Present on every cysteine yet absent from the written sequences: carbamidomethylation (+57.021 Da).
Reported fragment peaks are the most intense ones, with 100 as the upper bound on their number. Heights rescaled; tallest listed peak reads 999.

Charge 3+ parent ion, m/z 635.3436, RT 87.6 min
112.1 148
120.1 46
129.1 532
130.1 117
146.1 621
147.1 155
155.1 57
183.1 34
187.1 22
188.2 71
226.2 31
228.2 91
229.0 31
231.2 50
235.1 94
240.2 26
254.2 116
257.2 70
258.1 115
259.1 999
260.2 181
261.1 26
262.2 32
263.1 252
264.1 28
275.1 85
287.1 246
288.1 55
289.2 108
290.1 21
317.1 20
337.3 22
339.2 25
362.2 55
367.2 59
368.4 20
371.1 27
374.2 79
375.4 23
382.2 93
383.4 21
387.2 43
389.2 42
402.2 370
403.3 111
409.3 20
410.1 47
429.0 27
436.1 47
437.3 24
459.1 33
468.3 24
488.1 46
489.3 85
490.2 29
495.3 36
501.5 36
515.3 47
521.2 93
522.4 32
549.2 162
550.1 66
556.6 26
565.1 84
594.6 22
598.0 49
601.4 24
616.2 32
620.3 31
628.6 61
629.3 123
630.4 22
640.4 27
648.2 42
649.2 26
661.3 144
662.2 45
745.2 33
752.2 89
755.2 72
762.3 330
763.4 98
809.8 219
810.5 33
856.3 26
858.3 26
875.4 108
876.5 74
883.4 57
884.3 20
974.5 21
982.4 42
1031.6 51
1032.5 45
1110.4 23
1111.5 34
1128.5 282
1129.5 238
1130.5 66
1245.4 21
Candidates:
* [Delta:H(2)C(2)]-IFDFVKPGVITGDDVQK (0.90)
Calculated monoisotopic mass: 1903.0091 Da; Intensity explained: 51%; Bond coverage: 13 of 16; Neutral mass: 1903.009 Da; Residues the ladder does not order: I1-F2, G12-D13, D14-V15
Ions assigned:
a1	112.1
imm F	120.1
y1	147.1
y2-NH3	258.1
a2	259.1
y2	275.1
b2	287.1
b3	402.2
b3+i	403.3
y4	489.3
y4+i	490.2
b9²⁺	515.3
a4	521.2
b4	549.2
b4+i	550.1
y11²⁺	565.1
b5	648.2
y6	661.3
y6+i	662.2
y7-NH3	745.2
y14²⁺	752.2
y7	762.3
y7+i	763.4
y15²⁺	809.8
y8	875.4
y8+i	876.5
y9	974.5
y10	1031.6
y11	1128.5
y11+i	1129.5

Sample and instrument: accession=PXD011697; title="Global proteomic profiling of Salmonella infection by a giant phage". The specimen is from Salmonella phage SPN3US. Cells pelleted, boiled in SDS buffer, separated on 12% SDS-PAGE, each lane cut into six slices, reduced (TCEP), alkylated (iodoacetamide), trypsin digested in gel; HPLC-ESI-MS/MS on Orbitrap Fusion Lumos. Conditions of this sample: material: cells; medium: M9CA medium with glucose. Digestion was done with trypsin. MS used: Orbitrap Fusion Lumos. Fragment tolerance: 0.5 m/z.